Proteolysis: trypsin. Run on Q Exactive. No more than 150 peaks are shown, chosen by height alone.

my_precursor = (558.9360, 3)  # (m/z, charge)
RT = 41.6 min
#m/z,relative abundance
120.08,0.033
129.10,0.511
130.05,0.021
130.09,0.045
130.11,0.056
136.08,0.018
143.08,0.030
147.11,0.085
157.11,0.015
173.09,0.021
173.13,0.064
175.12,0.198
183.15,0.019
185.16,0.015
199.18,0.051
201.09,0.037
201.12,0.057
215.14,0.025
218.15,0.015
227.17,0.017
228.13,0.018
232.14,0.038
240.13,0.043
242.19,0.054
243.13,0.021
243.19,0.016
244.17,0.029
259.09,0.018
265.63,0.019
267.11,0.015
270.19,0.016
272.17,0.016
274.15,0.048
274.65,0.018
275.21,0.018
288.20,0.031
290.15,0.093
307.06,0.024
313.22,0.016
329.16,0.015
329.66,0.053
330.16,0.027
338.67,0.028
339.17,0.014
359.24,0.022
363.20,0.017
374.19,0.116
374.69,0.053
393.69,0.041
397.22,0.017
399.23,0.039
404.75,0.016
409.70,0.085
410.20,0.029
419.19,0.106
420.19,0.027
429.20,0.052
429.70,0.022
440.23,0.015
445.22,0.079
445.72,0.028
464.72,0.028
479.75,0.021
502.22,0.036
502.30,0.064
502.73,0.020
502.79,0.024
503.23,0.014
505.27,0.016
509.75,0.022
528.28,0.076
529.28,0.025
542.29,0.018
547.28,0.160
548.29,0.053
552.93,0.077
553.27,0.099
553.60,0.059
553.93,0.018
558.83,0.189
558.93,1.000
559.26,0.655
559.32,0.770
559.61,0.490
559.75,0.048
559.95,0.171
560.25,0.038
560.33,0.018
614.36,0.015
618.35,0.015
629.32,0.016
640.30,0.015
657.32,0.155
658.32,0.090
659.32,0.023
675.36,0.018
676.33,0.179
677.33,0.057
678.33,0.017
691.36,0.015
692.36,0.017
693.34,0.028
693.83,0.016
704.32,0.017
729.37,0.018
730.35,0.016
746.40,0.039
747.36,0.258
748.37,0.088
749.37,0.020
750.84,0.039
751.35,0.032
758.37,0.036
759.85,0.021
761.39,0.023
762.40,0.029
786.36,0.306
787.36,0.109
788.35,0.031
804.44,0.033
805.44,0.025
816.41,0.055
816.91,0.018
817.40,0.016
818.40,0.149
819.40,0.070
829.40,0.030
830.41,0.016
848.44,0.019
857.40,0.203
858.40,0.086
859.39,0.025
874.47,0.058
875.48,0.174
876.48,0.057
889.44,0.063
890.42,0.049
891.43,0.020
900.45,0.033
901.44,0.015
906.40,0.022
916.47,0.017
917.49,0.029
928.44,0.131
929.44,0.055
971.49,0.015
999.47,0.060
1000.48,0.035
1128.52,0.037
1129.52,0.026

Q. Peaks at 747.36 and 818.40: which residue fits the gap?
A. gap=71.04; residue=alanine (A); residue mass=71.04

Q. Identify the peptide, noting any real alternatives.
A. RLEEEEAAAEKEDR
Confidence: near certain
Other possibilities: none

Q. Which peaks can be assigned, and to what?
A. p^3+ at 558.93; b6 at 786.36; y6 at 747.36; b7 at 857.40; y1 at 175.12; y5 at 676.33; y4 at 547.28; b5 at 657.32; y7 at 818.40; b8 at 928.44; y6^2+ at 374.19; b6 M+1 at 787.36; y3 at 419.19; p-17^3+ at 553.27; y2 at 290.15; b5 M+1 at 658.32; y6 M+1 at 748.37; b7 M+1 at 858.40; y7^2+ at 409.70; y8^2+ at 445.22; p-18^3+ at 552.93; b4 at 528.28; y7 M+1 at 819.40; y8 at 889.44; b9 at 999.47; p-17^3+ M+1 at 553.60; y5 M+1 at 677.33; b8 M+1 at 929.44; y6^2+ M+1 at 374.69; y5-18^2+ at 329.66; y4 M+1 at 548.29; b7^2+ at 429.20; y4^2+ at 274.15; b6^2+ at 393.69; b3 at 399.23; b13^2+ at 750.84; b10 at 1128.52; EA internal at 201.09; a6 at 758.37; b9 M+1 at 1000.48; a8 at 900.45; b13^2+ M+1 at 751.35; a7 at 829.40; AA internal at 143.08; y7^2+ M+1 at 410.20; b12^2+ at 693.34; y8^2+ M+1 at 445.72; y5^2+ at 338.67; b8^2+ at 464.72; y5-18^2+ M+1 at 330.16; y3 M+1 at 420.19; b10 M+1 at 1129.52; b4 M+1 at 529.28; LE-28 internal at 215.14; b5 M+2 at 659.32; b7^2+ M+1 at 429.70; y9^2+ at 509.75; LE internal at 243.13; y13^2+ at 759.85; EA-28 internal at 173.09; y6 M+2 at 749.37; y4-17^2+ at 265.63; p-17^3+ M+2 at 553.93; y4^2+ M+1 at 274.65; EE internal at 259.09; a7 M+1 at 830.41; b2 at 270.19; b5^2+ at 329.16; b5-17 at 640.30; y1-18 at 157.11; y5^2+ M+1 at 339.17

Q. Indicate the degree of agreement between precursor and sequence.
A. The theoretical value, m/z 558.9358, yields a relative error of +0.3 ppm.